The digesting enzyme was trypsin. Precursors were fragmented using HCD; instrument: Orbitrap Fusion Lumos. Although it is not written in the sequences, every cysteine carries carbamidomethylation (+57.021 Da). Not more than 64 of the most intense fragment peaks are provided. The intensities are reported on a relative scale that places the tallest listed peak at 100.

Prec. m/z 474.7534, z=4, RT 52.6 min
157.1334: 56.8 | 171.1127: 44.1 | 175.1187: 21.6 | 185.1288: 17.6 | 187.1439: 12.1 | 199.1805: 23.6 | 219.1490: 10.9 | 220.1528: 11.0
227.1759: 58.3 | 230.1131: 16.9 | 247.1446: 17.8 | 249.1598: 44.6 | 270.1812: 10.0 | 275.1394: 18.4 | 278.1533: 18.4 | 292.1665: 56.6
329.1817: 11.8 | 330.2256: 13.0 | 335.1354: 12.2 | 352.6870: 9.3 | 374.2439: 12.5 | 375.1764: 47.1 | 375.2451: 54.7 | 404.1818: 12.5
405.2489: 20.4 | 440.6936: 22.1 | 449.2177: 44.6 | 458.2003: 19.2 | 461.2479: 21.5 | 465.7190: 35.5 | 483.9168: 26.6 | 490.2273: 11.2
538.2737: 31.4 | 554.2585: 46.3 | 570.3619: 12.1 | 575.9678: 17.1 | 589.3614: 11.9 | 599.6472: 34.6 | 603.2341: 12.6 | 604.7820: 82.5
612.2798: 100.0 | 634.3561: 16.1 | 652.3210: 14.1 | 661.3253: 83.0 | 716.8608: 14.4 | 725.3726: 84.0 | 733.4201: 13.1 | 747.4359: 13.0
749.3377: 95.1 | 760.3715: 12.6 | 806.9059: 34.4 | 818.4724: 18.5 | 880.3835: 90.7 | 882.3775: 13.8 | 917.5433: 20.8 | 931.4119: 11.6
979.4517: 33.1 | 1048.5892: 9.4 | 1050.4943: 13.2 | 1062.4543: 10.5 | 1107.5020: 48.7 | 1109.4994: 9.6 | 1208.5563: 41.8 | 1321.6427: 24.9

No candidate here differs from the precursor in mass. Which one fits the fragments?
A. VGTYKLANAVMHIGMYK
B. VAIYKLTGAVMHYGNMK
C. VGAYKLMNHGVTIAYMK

B

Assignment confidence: firm
Annotation: int(AI-CO) (157.13); b(2) (171.11); int(AI) (185.13); int(TGA) (230.11); y(2) (278.15); int(YK) (292.17); int(TGAV) (329.18); int(YGN) (335.14); y(6)²⁺ (375.18); int(IYK) (405.25); y(7)²⁺ (440.69); y(4) (449.22); y(13)³⁺ (483.92); y(8)²⁺ (490.23); y(14)³⁺ (538.27); y(10)²⁺ (554.26); y(15)³⁺ (575.97); y(16)³⁺ (599.65); y(11)²⁺ (604.78); y(5) (612.28); b(12)-NH3²⁺ (634.36); y(12)-H2O²⁺ (652.32); y(12)²⁺ (661.33); y(13)-NH3²⁺ (716.86); y(13)²⁺ (725.37); y(6) (749.34); y(14)²⁺ (806.91); y(7) (880.38); b(9) (917.54); y(8) (979.45); y(9) (1050.49); y(10) (1107.50); y(11) (1208.56); y(12) (1321.64)